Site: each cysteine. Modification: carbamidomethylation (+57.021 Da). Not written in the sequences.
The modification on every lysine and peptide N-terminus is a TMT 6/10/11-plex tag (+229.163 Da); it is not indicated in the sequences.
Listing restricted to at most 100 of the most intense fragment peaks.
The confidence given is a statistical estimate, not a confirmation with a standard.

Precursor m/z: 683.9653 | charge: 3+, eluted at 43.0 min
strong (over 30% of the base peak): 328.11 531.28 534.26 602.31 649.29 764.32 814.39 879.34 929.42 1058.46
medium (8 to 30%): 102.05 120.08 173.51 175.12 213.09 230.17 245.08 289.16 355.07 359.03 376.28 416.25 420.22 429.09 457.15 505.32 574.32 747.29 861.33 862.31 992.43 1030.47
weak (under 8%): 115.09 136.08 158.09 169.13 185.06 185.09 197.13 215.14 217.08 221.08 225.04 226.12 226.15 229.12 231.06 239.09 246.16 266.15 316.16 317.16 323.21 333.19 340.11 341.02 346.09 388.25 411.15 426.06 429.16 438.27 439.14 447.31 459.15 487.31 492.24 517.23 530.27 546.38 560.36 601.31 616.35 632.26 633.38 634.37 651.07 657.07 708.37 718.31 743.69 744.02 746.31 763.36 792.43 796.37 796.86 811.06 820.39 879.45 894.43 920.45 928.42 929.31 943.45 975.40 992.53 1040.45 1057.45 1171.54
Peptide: WDAPDDELDN(+0.98)DNSSAR (99%)
PTMs: deamidation on N10; Formula: C81[13C]4H125N22[15N]O36; Precursor error: -1.0 ppm; Share of listed intensity explained: 74%; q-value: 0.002; Species: Homo sapiens; Neutral mass: 2048.874 Da; Order not shown by the fragments: P4-D5
Fragment ions: 102.05 immonium E, 158.09 y1-NH3, 175.12 y1, 185.09 int PD-CO, 213.09 int PD, 217.08 int DE-CO, 229.12 int LD, 230.17 intact tag, 231.06 int DD, 245.08 int DE, 246.16 y2, 316.16 y3-NH3, 328.11 int PDD, 333.19 y3, 346.09 int DN(+0.98)D, 388.25 a1, 416.25 b1, 420.22 y4, 517.23 y5-NH3, 531.28 b2, 534.26 y5, 574.32 a3, 602.31 b3, 632.26 y6-NH3, 649.29 y6, 746.31 y7-H2O, 747.29 y7-NH3, 764.32 y7, 814.39 b5, 861.33 y8-H2O, 862.31 y8-NH3, 879.34 y8, 929.42 b6, 975.40 y9-NH3, 992.43 y9, 1030.47 a7, 1040.45 b7-H2O, 1058.46 b7, 1171.54 b8

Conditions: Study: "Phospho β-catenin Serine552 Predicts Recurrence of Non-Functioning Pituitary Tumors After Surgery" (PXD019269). Sample origin: Homo sapiens. Recorded for this sample: material: pituitary tumour tissue; clinical group: non-functioning pituitary tumour; extract: TiO2 phosphopeptide enrichment; tmt channels: non-invasive/non-recurrent (126), invasive (127, 129), recurrent (130); fraction: bRPLC fraction 7. The protease used was trypsin. Acquired on LTQ Orbitrap with HCD.